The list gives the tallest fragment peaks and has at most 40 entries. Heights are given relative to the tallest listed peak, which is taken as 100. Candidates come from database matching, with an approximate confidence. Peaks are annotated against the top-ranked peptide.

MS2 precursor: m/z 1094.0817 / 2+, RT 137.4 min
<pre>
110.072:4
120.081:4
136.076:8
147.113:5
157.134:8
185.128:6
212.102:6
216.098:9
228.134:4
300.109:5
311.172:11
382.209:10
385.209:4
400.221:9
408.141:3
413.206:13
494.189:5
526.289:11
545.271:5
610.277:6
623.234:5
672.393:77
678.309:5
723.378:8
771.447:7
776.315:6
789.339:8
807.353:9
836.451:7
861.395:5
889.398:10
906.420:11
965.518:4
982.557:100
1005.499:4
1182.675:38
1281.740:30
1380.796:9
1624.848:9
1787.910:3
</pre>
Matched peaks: Y immonium 136.08, y1 147.11, a2 157.13, b2 185.13, int(PN) 212.10, int(NT) 216.10, int(IN) 228.13, int(PNV) 311.17, b4-H2O 382.21, b4 400.22, int(YDE) 408.14, int(PSDL) 413.21, int(NTYD) 494.19, int(PSDLI) 526.29, b5-H2O 545.27, y6 672.39, b6 678.31, b7-H2O 789.34, b7 807.35, b8-NH3 889.40, b8 906.42, y9-NH3 965.52, y9 982.56, b9 1005.50, y11 1182.68, y12 1281.74, y13 1380.80
Putative peptide: AINTYDEVVSLPNVPSDLIK [very strong]
Modified residues: none
Formula: C98H159N23O33
Calculated monoisotopic mass: 2186.1471 Da
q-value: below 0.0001
Protein's organism: Gallus gallus

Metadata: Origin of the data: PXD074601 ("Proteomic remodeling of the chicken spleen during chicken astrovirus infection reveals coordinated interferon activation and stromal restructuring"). Organism of origin: Gallus gallus. Sample conditions: strain: specific-pathogen-free White Leghorn; material: spleen; time: 4 days post-infection. For digestion, trypsin was used. What were the spectra measured on? Q Exactive.